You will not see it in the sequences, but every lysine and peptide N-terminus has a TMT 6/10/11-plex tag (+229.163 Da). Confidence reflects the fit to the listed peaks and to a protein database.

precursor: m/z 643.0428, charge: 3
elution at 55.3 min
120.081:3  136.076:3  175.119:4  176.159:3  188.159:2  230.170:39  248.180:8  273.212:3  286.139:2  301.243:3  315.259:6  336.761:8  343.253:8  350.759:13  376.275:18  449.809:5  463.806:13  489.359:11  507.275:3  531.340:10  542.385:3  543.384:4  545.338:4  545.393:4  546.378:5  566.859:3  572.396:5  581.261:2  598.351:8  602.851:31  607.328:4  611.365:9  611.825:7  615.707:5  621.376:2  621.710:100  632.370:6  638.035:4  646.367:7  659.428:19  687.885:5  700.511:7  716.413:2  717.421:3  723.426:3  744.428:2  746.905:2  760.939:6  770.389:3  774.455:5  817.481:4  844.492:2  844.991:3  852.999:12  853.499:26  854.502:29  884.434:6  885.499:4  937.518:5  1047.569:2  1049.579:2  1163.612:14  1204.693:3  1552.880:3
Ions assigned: {"621.710": "parent-CH4SO 3+", "230.170": "intact tag", "602.851": "b6 2+", "659.428": "y4-CH4SO", "376.275": "y1", "1163.612": "y8-CH4SO", "463.806": "b4 2+", "350.759": "b2 2+", "489.359": "y2", "343.253": "b1", "700.511": "b2", "646.367": "b7 2+", "315.259": "a1", "572.396": "y3-CH4SO", "937.518": "y6-CH4SO", "774.455": "y5-CH4SO", "545.338": "b5 2+", "1204.693": "b6", "723.426": "y4", "136.076": "Imm-Y"}
Leading candidate: LKPEYDSM(+15.99)LK (99%)
Elemental formula: C79[13C]12H150N15[15N]3O24S
Calculated mass: 1926.1105 Da
Precursor mass error: -2.0 ppm
Explained intensity: 57%
Bonds covered: 8 of 9
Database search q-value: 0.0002
Order not shown by the fragments: P3-E4

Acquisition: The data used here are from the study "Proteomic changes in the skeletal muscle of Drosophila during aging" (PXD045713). The sample originates from Drosophila melanogaster. Conditions of this sample: run type: fraction series; strain: w1118; material: thorax (skeletal muscle), male; mixed conditions: age 1 week and 8 weeks; fraction: 2. Proteolytic enzyme: trypsin. Recorded with HCD fragmentation (instrument: Orbitrap Fusion).